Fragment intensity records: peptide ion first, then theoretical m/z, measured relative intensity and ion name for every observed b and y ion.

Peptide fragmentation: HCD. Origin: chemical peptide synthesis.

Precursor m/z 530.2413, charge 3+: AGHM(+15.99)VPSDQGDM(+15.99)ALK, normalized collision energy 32
129.066 | 2 b(2)+
147.113 | 18 y(1)+
256.618 | 4 b(5)++
260.197 | 9 y(2)+
266.125 | 11 b(3)+
297.152 | 1 y(5)++
305.144 | 18 b(6)++
325.663 | 3 y(6)++
331.234 | 8 y(3)+
348.660 | 6 b(7)++
389.692 | 3 y(7)++
406.174 | 15 b(8)++
413.160 | 40 b(4)+
447.205 | 2 y(8)++
470.203 | 3 b(9)++
478.269 | 12 y(4)+
512.229 | 100 b(5)+
539.248 | 15 y(10)++
556.227 | 3 b(11)++
593.296 | 11 y(5)+
609.281 | 4 b(6)+
629.745 | 1 b(12)++
650.318 | 73 y(6)+
665.264 | 1 b(13)++
696.313 | 10 b(7)+
778.376 | 14 y(7)+
811.340 | 12 b(8)+
893.403 | 12 y(8)+
980.435 | 9 y(9)+
1077.488 | 1 y(10)+

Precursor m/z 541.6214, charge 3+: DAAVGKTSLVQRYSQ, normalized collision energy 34
147.076 | 45 y(1)+
187.071 | 100 b(2)+
234.108 | 12 y(2)+
258.108 | 56 b(3)+
357.177 | 8 b(4)+
390.704 | 3 y(6)++
397.172 | 3 y(3)+
414.198 | 1 b(5)+
541.285 | 4 y(9)++
542.293 | 6 b(6)+
553.273 | 23 y(4)+
605.333 | 11 y(10)++
613.846 | 3 b(12)++
633.844 | 35 y(11)++
643.341 | 3 b(7)+
681.331 | 78 y(5)+
683.378 | 25 y(12)++
718.896 | 31 y(13)++
730.373 | 10 b(8)+
738.894 | 2 b(14)++
780.400 | 49 y(6)+
843.457 | 7 b(9)+
893.484 | 14 y(7)+
980.516 | 29 y(8)+
1081.564 | 39 y(9)+
1209.659 | 1 y(10)+
1266.680 | 3 y(11)+

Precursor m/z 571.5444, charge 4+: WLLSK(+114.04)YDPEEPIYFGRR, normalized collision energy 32
175.119 | 3 y(1)+
300.171 | 9 b(2)+
413.255 | 1 b(3)+
421.888 | 18 y(10)+++
454.759 | 15 y(7)++
510.761 | 2 b(7)++
519.280 | 13 y(8)++
583.801 | 11 y(9)++
595.297 | 4 y(13)+++
623.809 | 3 b(9)++
624.308 | 7 y(14)+++
632.328 | 100 y(10)++
662.002 | 4 y(15)+++
689.841 | 11 y(11)++
698.373 | 2 y(5)+
771.373 | 18 y(12)++
892.442 | 4 y(13)++
908.510 | 2 y(7)+
935.958 | 7 y(14)++
1020.515 | 2 b(7)+

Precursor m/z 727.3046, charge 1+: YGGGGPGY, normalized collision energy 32
182.081 | 6 y(1)+
239.103 | 4 y(2)+
336.155 | 100 y(3)+
393.177 | 31 y(4)+
450.198 | 6 y(5)+
489.209 | 10 b(6)+
507.220 | 18 y(6)+
546.231 | 6 b(7)+

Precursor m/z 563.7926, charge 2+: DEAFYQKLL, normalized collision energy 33
132.102 | 27 y(1)+
245.077 | 100 b(2)+
245.186 | 14 y(2)+
316.114 | 42 b(3)+
332.705 | 2 y(5)++
373.281 | 28 y(3)+
406.239 | 2 y(6)++
441.703 | 1 b(7)++
463.182 | 11 b(4)+
501.340 | 9 y(4)+
626.246 | 6 b(5)+
664.403 | 22 y(5)+
754.304 | 7 b(6)+
811.471 | 11 y(6)+
995.483 | 6 b(8)+

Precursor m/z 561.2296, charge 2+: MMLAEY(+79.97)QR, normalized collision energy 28
175.119 | 8 y(1)+
263.088 | 51 b(2)+
303.178 | 9 y(2)+
373.647 | 2 y(5)++
376.172 | 14 b(3)+
430.189 | 13 y(6)++
495.709 | 5 y(7)++
546.207 | 17 y(3)+
675.250 | 38 y(4)+
746.287 | 93 y(5)+
859.371 | 100 y(6)+
990.411 | 19 y(7)+

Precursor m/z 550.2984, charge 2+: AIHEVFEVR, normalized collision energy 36
175.119 | 29 y(1)+
185.128 | 9 b(2)+
274.187 | 64 y(2)+
322.187 | 34 b(3)+
403.230 | 5 y(3)+
451.230 | 21 b(4)+
458.238 | 68 y(7)++
514.780 | 3 y(8)++
550.298 | 51 y(4)+
649.367 | 67 y(5)+
778.409 | 100 y(6)+
826.409 | 1 b(7)+
915.468 | 35 y(7)+

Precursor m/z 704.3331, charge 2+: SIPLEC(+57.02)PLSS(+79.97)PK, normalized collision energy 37
147.113 | 44 y(1)+
201.123 | 40 b(2)+
244.166 | 67 y(2)+
298.176 | 10 b(3)+
411.164 | 10 y(3)+
434.685 | 9 y(7)++
498.196 | 15 y(4)+
604.275 | 33 y(10)++
611.280 | 10 y(5)+
708.333 | 100 y(6)+
868.363 | 29 y(7)+
997.502 | 56 b(9)+
1110.490 | 37 y(9)+
1207.543 | 14 y(10)+

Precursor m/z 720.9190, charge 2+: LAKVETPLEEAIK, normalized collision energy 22
313.223 | 20 b(3)+
412.292 | 60 b(4)+
541.334 | 40 b(5)+
628.858 | 100 y(11)++
799.456 | 40 y(7)+
900.504 | 40 y(8)+
1029.546 | 80 y(9)+
1128.615 | 60 y(10)+

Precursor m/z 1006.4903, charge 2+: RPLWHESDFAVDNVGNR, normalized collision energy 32
175.119 | 20 y(1)+
254.161 | 9 b(2)+
289.162 | 2 y(2)+
346.183 | 5 y(3)+
367.245 | 2 b(3)+
445.252 | 6 y(4)+
511.246 | 4 b(8)++
553.325 | 4 b(4)+
559.295 | 100 y(5)+
584.780 | 7 b(9)++
620.299 | 12 b(10)++
669.833 | 3 b(11)++
674.322 | 5 y(6)+
690.383 | 4 b(5)+
727.347 | 11 b(12)++
730.332 | 3 y(13)++
773.390 | 2 y(7)+
784.368 | 8 b(13)++
819.426 | 10 b(6)+
823.371 | 3 y(14)++
833.902 | 5 b(14)++
844.427 | 4 y(8)+
862.413 | 2 b(15)++
906.458 | 4 b(7)+
919.434 | 2 b(16)++
928.440 | 8 y(16)++
991.496 | 57 y(9)+
1021.485 | 52 b(8)+
1106.522 | 3 y(10)+
1168.553 | 3 b(9)+
1193.555 | 12 y(11)+
1239.591 | 4 b(10)+
1322.597 | 8 y(12)+
1338.659 | 5 b(11)+
1453.686 | 39 b(12)+
1459.656 | 5 y(13)+
1567.729 | 3 b(13)+
1758.819 | 3 y(15)+
1837.862 | 3 b(16)+
1855.872 | 8 y(16)+

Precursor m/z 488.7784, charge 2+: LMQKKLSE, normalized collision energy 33
148.060 | 33 y(1)+
235.092 | 44 y(2)+
245.132 | 25 b(2)+
366.716 | 23 y(6)++
432.236 | 100 y(7)++
476.271 | 46 y(4)+
604.366 | 54 y(5)+
629.380 | 27 b(5)+
732.425 | 80 y(6)+
863.466 | 40 y(7)+